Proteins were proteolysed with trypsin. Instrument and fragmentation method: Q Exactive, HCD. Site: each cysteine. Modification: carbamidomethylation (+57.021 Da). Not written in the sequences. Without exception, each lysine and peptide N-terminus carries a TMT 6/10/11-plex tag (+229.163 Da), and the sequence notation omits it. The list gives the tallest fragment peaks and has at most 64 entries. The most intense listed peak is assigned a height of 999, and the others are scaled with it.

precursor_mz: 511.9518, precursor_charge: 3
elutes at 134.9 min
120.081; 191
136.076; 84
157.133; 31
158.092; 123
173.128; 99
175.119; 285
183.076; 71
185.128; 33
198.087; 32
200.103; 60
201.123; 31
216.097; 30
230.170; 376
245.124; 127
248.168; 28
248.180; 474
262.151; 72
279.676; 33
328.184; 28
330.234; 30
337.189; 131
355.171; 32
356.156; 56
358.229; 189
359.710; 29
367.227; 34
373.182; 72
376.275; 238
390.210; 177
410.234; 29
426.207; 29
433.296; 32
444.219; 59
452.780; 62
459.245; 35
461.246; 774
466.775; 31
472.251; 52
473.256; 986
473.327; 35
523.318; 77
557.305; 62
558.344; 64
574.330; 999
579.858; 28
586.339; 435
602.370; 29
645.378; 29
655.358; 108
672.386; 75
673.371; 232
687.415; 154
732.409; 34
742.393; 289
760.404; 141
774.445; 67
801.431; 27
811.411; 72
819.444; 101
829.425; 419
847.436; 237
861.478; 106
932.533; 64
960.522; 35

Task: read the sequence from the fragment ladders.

For the precursor at m/z 511.9518 in charge state 3+, the neutral mass is 1532.834 Da.

y series read C-terminus first; origin at water plus a proton (19.018):
y1 175.119: +156.101 = R
y2 262.151: +87.032 = S
y3 390.210: +128.059 = Q
y4 461.246: +71.036 = A
y5 574.330: +113.084 = L/I
y6 687.415: +113.085 = L/I
y7 774.445: +87.030 = S
y8 861.478: +87.033 = S
Whole peptide (MH+) minus the last y ion: 672.36 = an open gap

b fragments, read from the N-terminus, starting with one proton (1.007):
b1 358.229: +357.222 = Q with the terminal +229.16
b2 473.256: +115.027 = D
b3 586.339: +113.083 = L/I
b4 673.371: +87.032 = S
b5 760.404: +87.033 = S
b6 847.436: +87.032 = S
b7 960.522: +113.086 = L/I

matched_peptide = QDLSSSILAQSR; calculated_mass = 1532.836 Da. These steps cannot tell L from I.

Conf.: 99%
Marked peaks: internal-LA-CO at 157.13; y1-NH3+ at 158.09; internal-LS-CO at 173.13; y1+ at 175.12; internal-LA at 185.13; internal-QS-H2O at 198.09; internal-AQ at 200.10; internal-LS at 201.12; internal-QS at 216.10; tag ion at 230.17; y2-NH3+ at 245.12; y2+ at 262.15; a1+ at 330.23; b1+ at 358.23; y3-NH3+ at 373.18; y3+ at 390.21; y4-NH3+ at 444.22; y4+ at 461.25; b2+ at 473.26; y5-NH3+ at 557.31; a3+ at 558.34; y5+ at 574.33; b3+ at 586.34; a4+ at 645.38; b4-H2O+ at 655.36; b4+ at 673.37; y6+ at 687.42; a5+ at 732.41; b5-H2O+ at 742.39; b5+ at 760.40; y7+ at 774.45; a6+ at 819.44; b6-H2O+ at 829.43; b6+ at 847.44; y8+ at 861.48; b7+ at 960.52